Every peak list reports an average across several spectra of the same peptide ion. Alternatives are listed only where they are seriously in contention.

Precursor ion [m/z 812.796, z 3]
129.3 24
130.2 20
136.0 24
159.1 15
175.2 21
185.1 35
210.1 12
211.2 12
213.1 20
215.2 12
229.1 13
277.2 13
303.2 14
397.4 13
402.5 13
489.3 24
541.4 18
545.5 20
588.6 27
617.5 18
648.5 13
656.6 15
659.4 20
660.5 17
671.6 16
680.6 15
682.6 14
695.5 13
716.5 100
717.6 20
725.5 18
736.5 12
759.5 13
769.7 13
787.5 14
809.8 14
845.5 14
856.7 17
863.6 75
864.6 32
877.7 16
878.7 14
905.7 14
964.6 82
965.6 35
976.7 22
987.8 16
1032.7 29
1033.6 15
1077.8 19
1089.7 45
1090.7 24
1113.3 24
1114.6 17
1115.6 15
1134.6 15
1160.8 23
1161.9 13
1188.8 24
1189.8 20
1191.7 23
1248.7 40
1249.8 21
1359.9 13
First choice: IVATRPSPPLGVGGGLTFGAVSVAGR (0.99)
Modified residues: none | Molecular formula: C109H182N32O31 | Calculated monoisotopic mass: 2435.3649 Da | Share of listed intensity explained: 67% | Order not shown by the fragments: I1-V2, A3-R5, P6-S7, A20-V21, S22-V23, A24-G25
Ion assignments: 175.2 (y(1)), 303.2 (y(3)), 489.3 (y(5)), 659.4 (y(7)), 716.5 (y(8)), 863.6 (y(9)), 964.6 (y(10)), 1077.8 (y(11)), 1134.6 (y(12)), 1191.7 (y(13)), 1248.7 (y(14)), 759.5 (y(17)²⁺), 856.7 (y(19)²⁺), 213.1 (b(2)), 541.4 (b(5)), 725.5 (b(7)), 1032.7 (b(10)), 1089.7 (b(11)), 545.5 (b(11)²⁺), 1188.8 (b(12)), 1359.9 (b(15)), 680.6 (b(15)²⁺), 787.5 (b(17)²⁺), 215.2 (y(2)-NH3), 845.5 (y(9)-H2O), 671.6 (b(15)-H2O²⁺), 185.1 (a(2)), 1160.8 (a(12)), 717.6 (y(8)+i), 864.6 (y(9)+i), 965.6 (y(10)+i), 1033.6 (b(10)+i), 1090.7 (b(11)+i), 1189.8 (b(12)+i), 1249.8 (y(14)+i)

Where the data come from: Derived from Zea mays. For these spectra the fragmentation method was HCD. MS2 resolution: low (0.5 m/z tolerance).